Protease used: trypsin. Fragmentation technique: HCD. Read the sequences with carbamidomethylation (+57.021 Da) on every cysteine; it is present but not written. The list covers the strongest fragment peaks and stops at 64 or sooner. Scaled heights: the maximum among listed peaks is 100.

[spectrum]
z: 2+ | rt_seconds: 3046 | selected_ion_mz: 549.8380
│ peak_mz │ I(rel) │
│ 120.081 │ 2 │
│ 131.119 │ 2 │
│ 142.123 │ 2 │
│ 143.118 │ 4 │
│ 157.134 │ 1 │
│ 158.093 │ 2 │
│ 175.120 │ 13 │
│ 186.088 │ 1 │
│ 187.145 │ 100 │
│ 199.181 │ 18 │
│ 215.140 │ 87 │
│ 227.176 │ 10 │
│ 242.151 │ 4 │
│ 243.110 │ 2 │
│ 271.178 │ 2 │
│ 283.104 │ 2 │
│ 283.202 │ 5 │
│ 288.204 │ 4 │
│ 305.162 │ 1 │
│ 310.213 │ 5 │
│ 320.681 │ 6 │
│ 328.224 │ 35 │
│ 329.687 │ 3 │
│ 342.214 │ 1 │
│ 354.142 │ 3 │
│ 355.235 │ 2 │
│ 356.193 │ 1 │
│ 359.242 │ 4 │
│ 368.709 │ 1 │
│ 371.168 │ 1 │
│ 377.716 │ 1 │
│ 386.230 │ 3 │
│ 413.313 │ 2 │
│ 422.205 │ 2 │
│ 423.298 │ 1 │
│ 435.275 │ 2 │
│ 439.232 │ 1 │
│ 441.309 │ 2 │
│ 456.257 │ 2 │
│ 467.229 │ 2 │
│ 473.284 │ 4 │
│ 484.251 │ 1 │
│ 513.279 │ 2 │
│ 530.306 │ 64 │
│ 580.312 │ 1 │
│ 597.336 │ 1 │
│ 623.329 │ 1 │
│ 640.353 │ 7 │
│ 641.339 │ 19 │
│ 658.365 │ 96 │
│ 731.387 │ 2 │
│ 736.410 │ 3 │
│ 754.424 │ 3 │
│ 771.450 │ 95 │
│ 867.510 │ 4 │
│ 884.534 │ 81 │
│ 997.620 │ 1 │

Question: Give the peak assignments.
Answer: y1 = 175.120, y2 = 288.204, y3 = 359.242, y4 = 473.284, y5 = 530.306, y6 = 658.365, y6++ = 329.687, y7 = 771.450, y7++ = 386.230, y8 = 884.534, y9 = 997.620, b2 = 215.140, b3 = 328.224, b4 = 441.309, y1-NH3 = 158.093, y2-NH3 = 271.178, y3-NH3 = 342.214, y4-NH3 = 456.257, y5-NH3 = 513.279, y6-NH3 = 641.339, y7-NH3 = 754.424, y7-NH3++ = 377.716, y8-NH3 = 867.510, b3-H2O = 310.213, b4-H2O = 423.298, a2 = 187.145, a4 = 413.313, int QG = 186.088, int LL-CO = 199.181, int LL = 227.176, int LQ = 242.151, int GNA = 243.110, int LLQ = 355.235, int GNAL = 356.193, int QGNA = 371.168

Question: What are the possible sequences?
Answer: TLLLQGNALR [confident]

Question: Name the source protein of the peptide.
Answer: Transforming growth factor beta activator LRRC32 (LRRC32, Q14392), residues 390 to 399.

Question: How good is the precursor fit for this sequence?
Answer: The mass error is +5.2 ppm, as the calculated m/z is 549.8351.